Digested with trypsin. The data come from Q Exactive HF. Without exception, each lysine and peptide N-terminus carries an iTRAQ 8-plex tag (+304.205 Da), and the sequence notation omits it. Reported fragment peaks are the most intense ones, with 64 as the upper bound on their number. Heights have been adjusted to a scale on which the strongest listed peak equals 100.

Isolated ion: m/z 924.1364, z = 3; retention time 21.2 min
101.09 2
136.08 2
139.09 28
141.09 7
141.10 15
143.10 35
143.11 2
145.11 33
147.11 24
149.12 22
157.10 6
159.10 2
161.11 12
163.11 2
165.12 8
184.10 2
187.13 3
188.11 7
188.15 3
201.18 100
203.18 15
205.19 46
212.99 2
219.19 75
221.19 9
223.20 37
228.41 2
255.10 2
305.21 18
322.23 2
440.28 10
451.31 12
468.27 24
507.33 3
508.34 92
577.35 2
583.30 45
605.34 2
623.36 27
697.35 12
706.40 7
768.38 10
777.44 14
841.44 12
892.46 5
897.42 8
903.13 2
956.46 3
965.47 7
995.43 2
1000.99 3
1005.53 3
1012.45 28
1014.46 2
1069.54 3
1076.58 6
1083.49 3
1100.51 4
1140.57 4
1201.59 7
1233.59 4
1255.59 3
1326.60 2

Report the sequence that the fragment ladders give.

For the precursor at m/z 924.1364 in charge state 3+, the neutral mass is 2769.387 Da.

From a start of water plus a proton (19.018), the y ions read from the C-terminal end:
y1 451.31: +432.29 = K(+304.21)
y2 508.34: +57.03 = G
y3 623.36: +115.02 = tentatively D
y5 841.44: +218.08 = a gap, perhaps A + M(+15.99), or M + S
y6 956.46: +115.02 = D
y7 1069.54: +113.08 = L/I
y8 1140.57: +71.03 = A
y9 1255.59: +115.02 = D
From the final y ion to the full peptide (MH+): 1514.80 = a gap (residues unknown)

b ladder, starting at 1.007 for a proton, read from the N-terminus:
b1 468.27: +467.26 = Y with the terminal +304.21
b2 583.30: +115.03 = D
b3 697.35: +114.05 = N
b4 768.38: +71.03 = A
b5 897.42: +129.04 = E
b6 1012.45: +115.03 = D
b7 1083.49: +71.04 = A

Joining the ladders at b 1083.49 and y 1255.59: 432.32 = K(+304.21)

From these steps alone: YDNAEDAKDALD{218.08}{115.02}GK. Each L may be isoleucine.

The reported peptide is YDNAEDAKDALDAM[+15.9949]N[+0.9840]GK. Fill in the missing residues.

218.08 Da is AM[+15.9949], whose residues add up to 218.073.
115.02 Da is N[+0.9840], whose residues add up to 115.027.
Peptide mass: 2769.390 Da (calculated).

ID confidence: almost certain
Assigned peaks: imm. Y 136.08; whole tag 305.21; a1 440.28; y1 451.31; b1 468.27; y2 508.34; b2 583.30; y3 623.36; b3 697.35; y4-CH4SO 706.40; b4 768.38; y5 841.44; y6-CH4SO 892.46; b5 897.42; y6 956.46; b12^2 965.47; b6-NH3 995.43; b13^2 1000.99; b6 1012.45; y7 1069.54; y8-CH4SO 1076.58; b7 1083.49; y8 1140.57; y9 1255.59